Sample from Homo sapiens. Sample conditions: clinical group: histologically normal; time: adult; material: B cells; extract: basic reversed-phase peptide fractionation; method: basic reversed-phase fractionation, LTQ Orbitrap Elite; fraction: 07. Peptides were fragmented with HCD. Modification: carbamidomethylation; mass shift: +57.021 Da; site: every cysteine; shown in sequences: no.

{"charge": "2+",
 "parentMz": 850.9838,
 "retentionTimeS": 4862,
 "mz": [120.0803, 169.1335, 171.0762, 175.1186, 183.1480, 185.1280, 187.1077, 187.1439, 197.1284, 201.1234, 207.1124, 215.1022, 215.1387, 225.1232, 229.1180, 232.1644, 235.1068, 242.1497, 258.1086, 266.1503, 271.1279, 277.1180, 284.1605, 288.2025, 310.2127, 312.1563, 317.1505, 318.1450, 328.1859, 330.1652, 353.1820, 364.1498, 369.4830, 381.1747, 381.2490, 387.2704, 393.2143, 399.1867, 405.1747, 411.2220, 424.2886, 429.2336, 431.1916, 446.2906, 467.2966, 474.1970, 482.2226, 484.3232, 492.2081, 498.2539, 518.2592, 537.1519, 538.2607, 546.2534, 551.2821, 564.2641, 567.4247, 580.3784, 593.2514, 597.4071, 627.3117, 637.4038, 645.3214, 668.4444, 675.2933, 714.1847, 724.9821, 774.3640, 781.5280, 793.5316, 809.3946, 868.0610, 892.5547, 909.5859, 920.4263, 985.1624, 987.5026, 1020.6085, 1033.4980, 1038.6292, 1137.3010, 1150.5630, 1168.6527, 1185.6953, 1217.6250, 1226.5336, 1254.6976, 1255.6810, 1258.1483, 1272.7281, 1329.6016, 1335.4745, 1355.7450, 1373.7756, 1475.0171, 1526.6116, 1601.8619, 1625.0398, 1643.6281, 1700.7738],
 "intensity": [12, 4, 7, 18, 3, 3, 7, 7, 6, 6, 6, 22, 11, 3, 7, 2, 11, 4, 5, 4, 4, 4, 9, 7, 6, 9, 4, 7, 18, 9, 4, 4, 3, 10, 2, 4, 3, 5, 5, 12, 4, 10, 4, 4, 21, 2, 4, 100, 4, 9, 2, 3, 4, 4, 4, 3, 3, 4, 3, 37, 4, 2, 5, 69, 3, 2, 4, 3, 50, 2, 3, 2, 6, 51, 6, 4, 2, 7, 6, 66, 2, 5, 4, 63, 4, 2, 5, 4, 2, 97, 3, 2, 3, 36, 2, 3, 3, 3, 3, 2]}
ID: VDLTSFEQLALPVLR
Confidence: 0.99
Close rivals: n/a
Modified residues: none
Elemental formula: C78H129N19O23
Error: +1.3 ppm
Bond coverage: 13 of 14
Organism: Homo sapiens
Measured neutral mass: 1699.953 Da
Residues the ladder does not order: V1-D2
Assigned peaks:
120.0803 F immonium
169.1335 int(PV-CO)
175.1186 y1
185.1280 int(LA)
187.1077 a2
187.1439 int(LT-CO)
197.1284 int(PV)
201.1234 int(DL-CO)
207.1124 int(SF-CO)
215.1022 b2
215.1387 int(LT)
229.1180 int(DL)
235.1068 int(SF)
242.1497 int(QL)
258.1086 int(EQ)
277.1180 int(FE)
288.2025 y2
310.2127 int(LPV)
312.1563 int(DLT-H2O)
328.1859 b3
330.1652 int(DLT)
364.1498 int(SFE)
381.2490 int(ALPV)
387.2704 y3
405.1747 int(FEQ)
411.2220 b4-H2O
429.2336 b4
467.2966 y4-NH3
484.3232 y4
492.2081 int(SFEQ)
498.2539 b5-H2O
518.2592 int(FEQL)
580.3784 y5-NH3
597.4071 y5
645.3214 b6-H2O
668.4444 y6
774.3640 b7-H2O
781.5280 y7
892.5547 y8-NH3
909.5859 y8
920.4263 b8
1020.6085 y9-H2O
1038.6292 y9
1185.6953 y10
1272.7281 y11
1373.7756 y12